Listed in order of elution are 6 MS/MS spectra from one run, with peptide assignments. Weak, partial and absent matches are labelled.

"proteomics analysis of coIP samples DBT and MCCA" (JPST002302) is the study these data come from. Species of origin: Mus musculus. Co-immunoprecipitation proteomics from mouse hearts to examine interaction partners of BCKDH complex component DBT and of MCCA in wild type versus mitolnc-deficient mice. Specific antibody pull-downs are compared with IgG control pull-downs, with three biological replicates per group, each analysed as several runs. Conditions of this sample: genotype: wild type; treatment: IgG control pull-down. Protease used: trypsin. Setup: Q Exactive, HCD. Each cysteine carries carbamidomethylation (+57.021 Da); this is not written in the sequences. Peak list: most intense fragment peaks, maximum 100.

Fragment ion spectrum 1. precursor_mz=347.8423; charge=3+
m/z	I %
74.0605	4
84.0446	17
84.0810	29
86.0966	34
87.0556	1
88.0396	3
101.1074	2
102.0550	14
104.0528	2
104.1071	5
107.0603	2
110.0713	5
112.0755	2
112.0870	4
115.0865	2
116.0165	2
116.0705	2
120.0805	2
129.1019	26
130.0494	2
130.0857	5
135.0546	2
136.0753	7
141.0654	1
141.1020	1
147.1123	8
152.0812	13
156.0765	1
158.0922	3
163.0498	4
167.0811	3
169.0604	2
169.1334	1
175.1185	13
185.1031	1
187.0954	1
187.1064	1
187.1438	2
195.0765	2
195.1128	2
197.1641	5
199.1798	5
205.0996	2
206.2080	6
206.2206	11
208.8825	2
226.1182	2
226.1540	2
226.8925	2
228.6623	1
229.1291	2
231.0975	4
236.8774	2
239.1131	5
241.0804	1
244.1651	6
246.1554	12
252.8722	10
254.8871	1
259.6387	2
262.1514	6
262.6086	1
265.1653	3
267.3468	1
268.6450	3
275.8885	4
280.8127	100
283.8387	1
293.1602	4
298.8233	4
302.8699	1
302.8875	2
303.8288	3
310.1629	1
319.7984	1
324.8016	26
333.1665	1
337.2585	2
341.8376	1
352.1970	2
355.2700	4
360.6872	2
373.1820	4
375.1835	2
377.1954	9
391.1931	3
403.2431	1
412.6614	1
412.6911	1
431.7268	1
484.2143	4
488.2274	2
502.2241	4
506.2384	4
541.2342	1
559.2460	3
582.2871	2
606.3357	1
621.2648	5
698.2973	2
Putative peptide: (ac)-HLKDEMAR
Assignment confidence: good, 85%
Other possibilities: anything else [speculative, 15%]
Share of listed intensity explained: 35%
Cleavages seen: 7 of 7
Peak labels: 175.1185 (y1 +R), 246.1554 (y2 +A), 377.1954 (y3 +M), 506.2384 (y4 +E), 621.2648 (y5 +D), 375.1835 (y6^2+ +K), 431.7268 (y7^2+ +L), 293.1602 (b2 +(ac)-HL), 268.6450 (b4^2+ +KD), 333.1665 (b5^2+ +E), 158.0922 (y1-NH3), 229.1291 (y2-NH3), 488.2274 (y4-H2O), 403.2431 (b3-H2O), 259.6387 (b4-H2O^2+), 152.0812 (a1), 265.1653 (a2), 341.8376 (parent-H2O^3+), 84.0446 (Imm-E-H2O), 84.0810 (Imm-K-NH3), 86.0966 (Imm-L/I), 88.0396 (Imm-D), 101.1074 (Imm-K), 102.0550 (Imm-E), 104.0528 (Imm-M), 110.0713 (Imm-H), 112.0870 (Imm-R-NH3)

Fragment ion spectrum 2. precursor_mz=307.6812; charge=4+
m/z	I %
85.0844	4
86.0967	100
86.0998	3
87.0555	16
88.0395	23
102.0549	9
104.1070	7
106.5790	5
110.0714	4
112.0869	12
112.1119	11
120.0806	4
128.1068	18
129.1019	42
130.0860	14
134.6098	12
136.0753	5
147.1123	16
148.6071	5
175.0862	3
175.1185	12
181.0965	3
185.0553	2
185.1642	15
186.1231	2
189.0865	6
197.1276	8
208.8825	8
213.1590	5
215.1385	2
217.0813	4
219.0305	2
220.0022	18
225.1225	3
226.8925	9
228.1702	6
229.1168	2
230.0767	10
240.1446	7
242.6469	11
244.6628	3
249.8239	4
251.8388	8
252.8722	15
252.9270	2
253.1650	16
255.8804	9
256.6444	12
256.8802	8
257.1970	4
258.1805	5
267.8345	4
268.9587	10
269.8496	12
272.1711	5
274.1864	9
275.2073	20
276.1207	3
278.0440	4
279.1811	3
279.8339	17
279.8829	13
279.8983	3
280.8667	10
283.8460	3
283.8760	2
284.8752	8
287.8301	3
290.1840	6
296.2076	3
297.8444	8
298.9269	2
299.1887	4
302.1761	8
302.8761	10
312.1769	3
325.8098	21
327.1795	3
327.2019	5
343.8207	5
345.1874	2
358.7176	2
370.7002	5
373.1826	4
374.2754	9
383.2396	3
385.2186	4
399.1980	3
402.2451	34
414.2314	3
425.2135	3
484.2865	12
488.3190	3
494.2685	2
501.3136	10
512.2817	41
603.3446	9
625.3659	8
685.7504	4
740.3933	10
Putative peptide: (+26)-LRSEIDNVKK
Assignment confidence: good, 85%
Other possibilities: anything else [speculative, 15%]
Share of listed intensity explained: 46%
Cleavages seen: 8 of 9
Peak labels: 147.1123 (y1 +K), 275.2073 (y2 +K), 374.2754 (y3 +V), 488.3190 (y4 +N), 244.6628 (y4^2+), 603.3446 (y5 +D), 302.1761 (y5^2+), 358.7176 (y6^2+ +I), 296.2076 (b2 +(+26)-LR), 148.6071 (b2^2+), 383.2396 (b3 +S), 512.2817 (b4 +E), 256.6444 (b4^2+), 625.3659 (b5 +I), 740.3933 (b6 +D), 370.7002 (b6^2+), 129.1019 (y1-H2O), 130.0860 (y1-NH3), 257.1970 (y2-H2O), 258.1805 (y2-NH3), 414.2314 (y7-H2O^2+), 279.1811 (b2-NH3), 494.2685 (b4-H2O), 112.1119 (a1), 484.2865 (a4), 373.1826 (internal RSE), 86.0967 (Imm-L/I), 87.0555 (Imm-N), 88.0395 (Imm-D), 102.0549 (Imm-E), 112.0869 (Imm-R-NH3)

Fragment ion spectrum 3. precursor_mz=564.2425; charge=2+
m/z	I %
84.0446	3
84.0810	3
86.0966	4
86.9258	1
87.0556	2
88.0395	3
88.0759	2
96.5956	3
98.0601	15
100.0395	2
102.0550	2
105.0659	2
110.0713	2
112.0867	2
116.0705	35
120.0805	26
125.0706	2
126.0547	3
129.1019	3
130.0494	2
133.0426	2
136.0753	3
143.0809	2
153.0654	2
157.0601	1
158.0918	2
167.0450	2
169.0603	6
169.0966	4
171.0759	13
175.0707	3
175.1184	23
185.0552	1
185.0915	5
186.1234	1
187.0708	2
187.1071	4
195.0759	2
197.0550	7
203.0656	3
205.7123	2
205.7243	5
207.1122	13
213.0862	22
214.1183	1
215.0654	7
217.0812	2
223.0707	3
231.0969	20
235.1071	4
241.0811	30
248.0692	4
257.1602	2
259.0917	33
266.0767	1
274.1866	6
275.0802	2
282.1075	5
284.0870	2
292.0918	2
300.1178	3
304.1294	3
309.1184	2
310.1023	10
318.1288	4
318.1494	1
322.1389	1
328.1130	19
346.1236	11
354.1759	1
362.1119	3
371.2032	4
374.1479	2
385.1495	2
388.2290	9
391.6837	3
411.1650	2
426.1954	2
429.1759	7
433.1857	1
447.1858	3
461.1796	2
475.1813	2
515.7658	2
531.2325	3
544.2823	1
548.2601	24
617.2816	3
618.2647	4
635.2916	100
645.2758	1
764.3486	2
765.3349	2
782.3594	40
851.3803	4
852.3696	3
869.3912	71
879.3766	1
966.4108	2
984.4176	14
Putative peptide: (ac)-TDSFSCNVR
Assignment confidence: good, 90%
Other possibilities: nothing close
Share of listed intensity explained: 74%
Cleavages seen: 8 of 8
Peak labels: 175.1184 (y1 +R), 274.1866 (y2 +V), 388.2290 (y3 +N), 548.2601 (y4 +C), 635.2916 (y5 +S), 318.1494 (y5^2+), 782.3594 (y6 +F), 391.6837 (y6^2+), 869.3912 (y7 +S), 984.4176 (y8 +D), 259.0917 (b2 +(ac)-TD), 346.1236 (b3 +S), 158.0918 (y1-NH3), 257.1602 (y2-NH3), 371.2032 (y3-NH3), 531.2325 (y4-NH3), 617.2816 (y5-H2O), 618.2647 (y5-NH3), 764.3486 (y6-H2O), 765.3349 (y6-NH3), 851.3803 (y7-H2O), 852.3696 (y7-NH3), 426.1954 (y7-H2O^2+), 966.4108 (y8-H2O), 241.0811 (b2-H2O), 328.1130 (b3-H2O), 475.1813 (b4-H2O), 116.0705 (a1), 231.0969 (a2), 318.1288 (a3), 175.0707 (internal DS-CO), 185.0552 (internal DS-H2O), 186.1234 (internal NV-CO), 203.0656 (internal DS), 207.1122 (internal SF-CO), 214.1183 (internal NV), 235.1071 (internal SF), 248.0692 (internal SC), 275.0802 (internal CN), 304.1294 (internal SFS-H2O), 322.1389 (internal SFS), 362.1119 (internal SCN), 374.1479 (internal CNV), 461.1796 (internal SCNV), 87.0556 (Imm-N), 88.0395 (Imm-D), 112.0867 (Imm-R-NH3), 120.0805 (Imm-F), 133.0426 (Imm-C(cam))

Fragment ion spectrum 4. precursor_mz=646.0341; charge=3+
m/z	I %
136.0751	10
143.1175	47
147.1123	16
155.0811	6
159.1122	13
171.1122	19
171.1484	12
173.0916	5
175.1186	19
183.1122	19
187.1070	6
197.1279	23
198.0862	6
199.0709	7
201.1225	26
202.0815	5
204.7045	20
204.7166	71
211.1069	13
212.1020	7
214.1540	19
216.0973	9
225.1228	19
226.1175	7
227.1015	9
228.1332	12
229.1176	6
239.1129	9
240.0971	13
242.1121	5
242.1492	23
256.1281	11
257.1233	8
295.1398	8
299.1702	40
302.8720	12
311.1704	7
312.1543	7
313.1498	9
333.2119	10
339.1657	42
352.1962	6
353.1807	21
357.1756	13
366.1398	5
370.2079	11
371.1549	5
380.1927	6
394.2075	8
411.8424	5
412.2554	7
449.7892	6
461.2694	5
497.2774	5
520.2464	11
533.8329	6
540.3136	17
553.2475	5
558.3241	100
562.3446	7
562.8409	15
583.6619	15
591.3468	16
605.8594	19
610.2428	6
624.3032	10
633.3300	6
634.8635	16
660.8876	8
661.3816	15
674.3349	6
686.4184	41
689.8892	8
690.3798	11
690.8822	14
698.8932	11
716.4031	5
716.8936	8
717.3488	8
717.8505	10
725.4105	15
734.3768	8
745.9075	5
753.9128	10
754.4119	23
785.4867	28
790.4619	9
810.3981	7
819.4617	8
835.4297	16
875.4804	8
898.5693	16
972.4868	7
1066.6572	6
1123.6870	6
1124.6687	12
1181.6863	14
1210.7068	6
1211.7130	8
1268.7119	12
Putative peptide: EVQLQQSGPALVKPGASVK
Assignment confidence: fair, 75%
Other possibilities: anything else [speculative, 25%]
Peak labels: 147.1123 (y1 +K), 333.2119 (y3 +SV), 461.2694 (y5 +GA), 558.3241 (y6 +P), 686.4184 (y7 +K), 785.4867 (y8 +V), 898.5693 (y9 +L), 449.7892 (y9^2+), 1066.6572 (y11 +PA), 533.8329 (y11^2+), 1123.6870 (y12 +G), 562.3446 (y12^2+), 1210.7068 (y13 +S), 605.8594 (y13^2+), 790.4619 (y16^2+ +LQQ), 229.1176 (b2 +EV), 357.1756 (b3 +Q), 689.8892 (b13^2+), 540.3136 (y6-H2O), 660.8876 (y14-H2O^2+), 661.3816 (y14-NH3^2+), 725.4105 (y15-NH3^2+), 211.1069 (b2-H2O), 339.1657 (b3-H2O), 201.1225 (a2), 198.0862 (internal GAS-H2O), 216.0973 (internal GAS), 226.1175 (internal GPA), 242.1121 (internal SGP), 313.1498 (internal SGPA), 370.2079 (internal QLQ), 1211.7130 (y13 13C)

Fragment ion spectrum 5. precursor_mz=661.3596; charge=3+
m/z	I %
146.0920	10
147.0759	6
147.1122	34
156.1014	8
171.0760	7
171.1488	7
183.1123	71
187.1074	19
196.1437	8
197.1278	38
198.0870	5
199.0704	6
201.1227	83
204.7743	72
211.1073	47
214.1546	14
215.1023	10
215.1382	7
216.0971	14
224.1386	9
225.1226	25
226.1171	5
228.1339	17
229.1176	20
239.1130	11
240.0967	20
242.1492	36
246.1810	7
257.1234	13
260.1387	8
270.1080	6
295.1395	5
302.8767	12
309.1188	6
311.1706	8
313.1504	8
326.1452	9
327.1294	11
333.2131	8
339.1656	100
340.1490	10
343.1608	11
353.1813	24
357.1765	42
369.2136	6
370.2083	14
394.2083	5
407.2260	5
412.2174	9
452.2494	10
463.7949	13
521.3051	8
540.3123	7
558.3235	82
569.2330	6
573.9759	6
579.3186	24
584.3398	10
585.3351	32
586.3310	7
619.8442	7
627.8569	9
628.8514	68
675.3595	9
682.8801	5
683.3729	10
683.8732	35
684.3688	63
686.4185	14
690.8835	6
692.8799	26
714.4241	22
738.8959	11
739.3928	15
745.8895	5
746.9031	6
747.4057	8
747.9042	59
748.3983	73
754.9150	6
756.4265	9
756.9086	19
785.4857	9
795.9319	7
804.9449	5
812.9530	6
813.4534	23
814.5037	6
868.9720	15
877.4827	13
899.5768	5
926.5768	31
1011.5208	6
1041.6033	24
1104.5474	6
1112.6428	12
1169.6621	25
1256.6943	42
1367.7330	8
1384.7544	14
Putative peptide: DVQLVQSGPELEKPGASVK with an M+1 precursor
Assignment confidence: fair, 80%
Other possibilities: anything else [speculative, 20%]
Peak labels: 147.1122 (y1 +K), 246.1810 (y2 +V), 333.2131 (y3 +S), 558.3235 (y6 +PGA), 686.4185 (y7 +K), 215.1023 (b2 +DV), 343.1608 (b3 +Q), 683.3729 (b6 +LVQ), 540.3123 (y6-H2O), 187.1074 (a2)

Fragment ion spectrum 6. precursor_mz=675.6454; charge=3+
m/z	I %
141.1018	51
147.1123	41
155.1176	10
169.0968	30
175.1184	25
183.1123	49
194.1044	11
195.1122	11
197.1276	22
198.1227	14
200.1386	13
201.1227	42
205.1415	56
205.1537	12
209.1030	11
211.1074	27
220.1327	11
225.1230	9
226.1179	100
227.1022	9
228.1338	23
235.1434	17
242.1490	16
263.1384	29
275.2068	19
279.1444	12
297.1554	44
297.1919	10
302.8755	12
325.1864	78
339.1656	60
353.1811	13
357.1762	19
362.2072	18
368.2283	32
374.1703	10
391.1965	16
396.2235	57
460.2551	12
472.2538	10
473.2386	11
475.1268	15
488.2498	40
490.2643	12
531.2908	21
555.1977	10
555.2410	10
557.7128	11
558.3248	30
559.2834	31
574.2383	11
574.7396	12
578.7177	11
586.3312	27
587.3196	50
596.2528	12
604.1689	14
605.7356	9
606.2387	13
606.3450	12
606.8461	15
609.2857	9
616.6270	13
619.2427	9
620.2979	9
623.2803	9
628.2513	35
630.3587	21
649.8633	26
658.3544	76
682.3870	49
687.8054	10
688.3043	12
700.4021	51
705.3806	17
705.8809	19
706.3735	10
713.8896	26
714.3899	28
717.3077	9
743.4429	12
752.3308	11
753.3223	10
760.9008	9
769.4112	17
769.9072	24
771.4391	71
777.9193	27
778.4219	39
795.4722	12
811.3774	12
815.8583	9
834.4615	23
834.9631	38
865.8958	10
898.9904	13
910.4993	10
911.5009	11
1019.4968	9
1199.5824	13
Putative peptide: APQVYVLPPPEEEM(ox)TKK, carrying an iron(III) ion in place of three protons (+52.911 Da) at an undetermined site
Assignment confidence: fair, 80%
Other possibilities: anything else [speculative, 20%]
Peak labels: 147.1123 (y1 +K), 275.2068 (y2 +K), 169.0968 (b2 +AP), 297.1554 (b3 +Q), 396.2235 (b4 +V), 559.2834 (b5 +Y), 658.3544 (b6 +V), 771.4391 (b7 +L), 279.1444 (b3-H2O), 141.1018 (a2), 368.2283 (a4), 531.2908 (a5), 630.3587 (a6), 743.4429 (a7), 325.1864 (internal PQV), 362.2072 (internal VYV), 391.1965 (internal QVY), 488.2498 (internal PQVY), 490.2643 (internal QVYV), 587.3196 (internal PQVYV), 700.4021 (internal PQVYVL)